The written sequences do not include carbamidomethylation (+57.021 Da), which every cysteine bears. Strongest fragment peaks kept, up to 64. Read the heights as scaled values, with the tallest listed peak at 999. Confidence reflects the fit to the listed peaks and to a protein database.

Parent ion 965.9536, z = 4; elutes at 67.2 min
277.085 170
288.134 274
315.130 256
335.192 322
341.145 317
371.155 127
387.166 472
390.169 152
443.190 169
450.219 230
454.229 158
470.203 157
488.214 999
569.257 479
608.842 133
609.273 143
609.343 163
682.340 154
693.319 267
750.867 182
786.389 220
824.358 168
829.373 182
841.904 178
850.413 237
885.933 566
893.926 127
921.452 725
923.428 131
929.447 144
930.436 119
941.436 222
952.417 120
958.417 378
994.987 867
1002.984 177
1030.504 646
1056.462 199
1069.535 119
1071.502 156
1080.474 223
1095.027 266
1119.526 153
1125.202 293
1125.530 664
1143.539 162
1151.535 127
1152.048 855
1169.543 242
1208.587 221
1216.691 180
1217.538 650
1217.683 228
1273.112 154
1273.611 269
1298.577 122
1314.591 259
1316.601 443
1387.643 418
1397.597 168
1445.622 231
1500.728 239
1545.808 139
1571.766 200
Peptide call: AEWTPQDLDLM(ox)EINEAFAAQALAVHQQMGWDTSK, probability 0.99
Mods: oxidation on M11; Calculated mass: 3859.7822 Da; Precursor mass error: +0.8 ppm; Share of listed intensity explained: 80%; Protein match: Acetyl-CoA acetyltransferase (phaA, P14611); Taxon: Cupriavidus necator; Measured neutral mass: 3859.785 Da
Matched peaks: 335.192: y(3); 450.219: y(4); 693.319: y(6); 824.358: y(7); 952.417: y(8); 1080.474: y(9); 1217.538: y(10); 609.273: y(10)(2+); 1387.643: y(12); 1500.728: y(13); 750.867: y(13)(2+); 1571.766: y(14); 786.389: y(14)(2+); 850.413: y(15)(2+); 885.933: y(16)(2+); 921.452: y(17)(2+); 994.987: y(18)(2+); 1030.504: y(19)(2+); 1095.027: y(20)(2+); 1152.048: y(21)(2+); 1208.587: y(22)(2+); 1273.112: y(23)(2+); 1125.202: y(30)(3+); 387.166: b(3); 488.214: b(4); 941.436: b(8); 1056.462: b(9); 1169.543: b(10); 1445.622: b(12); 841.904: y(15)-NH3(2+); 1143.539: y(21)-NH3(2+); 470.203: b(4)-H2O; 923.428: b(8)-H2O; 1151.535: b(10)-H2O; 1298.577: b(11)-H2O; 277.085: int. M(ox)E; 288.134: int. WT; 315.130: int. NEA; 341.145: int. PQD; 390.169: int. LM(ox)E; 454.229: int. PQDL; 569.257: int. PQDLD; 682.340: int. PQDLDL; 1125.530: y(30)(3+) isotope; 1273.611: y(23)(2+) isotope

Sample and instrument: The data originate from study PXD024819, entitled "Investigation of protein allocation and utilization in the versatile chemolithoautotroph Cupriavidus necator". This one is from Cupriavidus necator H16. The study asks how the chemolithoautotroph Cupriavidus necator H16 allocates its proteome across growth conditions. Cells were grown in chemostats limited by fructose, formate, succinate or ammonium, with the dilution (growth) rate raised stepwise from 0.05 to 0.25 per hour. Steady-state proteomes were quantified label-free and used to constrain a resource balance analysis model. Sample details: strain: H16 (DSM 428); genome: GCA_000009285.2; material: whole cells; setting: chemostat steady state; medium: minimal medium, ammonium limitation (fructose carbon source); dilution rate: 0.20 per hour. Digested with trypsin. The spectra come from Q Exactive HF, and fragmentation was by HCD.